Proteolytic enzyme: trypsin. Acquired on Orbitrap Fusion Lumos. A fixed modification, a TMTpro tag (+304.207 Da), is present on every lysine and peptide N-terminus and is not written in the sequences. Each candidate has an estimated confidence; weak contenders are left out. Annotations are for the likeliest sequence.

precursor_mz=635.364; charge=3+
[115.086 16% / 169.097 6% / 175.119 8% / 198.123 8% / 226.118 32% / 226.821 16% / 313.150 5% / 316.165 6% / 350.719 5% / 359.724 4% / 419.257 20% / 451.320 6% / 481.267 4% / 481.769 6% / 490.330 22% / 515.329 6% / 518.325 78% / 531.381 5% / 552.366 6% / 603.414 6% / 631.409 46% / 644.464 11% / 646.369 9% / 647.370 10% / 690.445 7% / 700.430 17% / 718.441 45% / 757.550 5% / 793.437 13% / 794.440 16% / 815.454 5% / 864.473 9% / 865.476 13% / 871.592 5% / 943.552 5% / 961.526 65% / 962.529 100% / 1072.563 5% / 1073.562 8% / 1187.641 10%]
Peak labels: 169.097 int PA, 175.119 y1, 198.123 int PQ-28, 226.118 int PQ, 313.150 int SPQ, 316.165 int PAF, 419.257 b2, 481.267 y8(2+), 490.330 a3, 515.329 y4, 518.325 b3, 603.414 a4, 631.409 b4, 646.369 y5, 690.445 a5, 700.430 b5-18, 718.441 b5, 793.437 y6, 864.473 y7, 943.552 b7, 961.526 y8, 1072.563 y9-17
Proposed peptide: GGVISPQPAFMQLVR
Certainty: 99%
Also possible: none found
PTMs: only the fixed ones; Intensity explained: 63%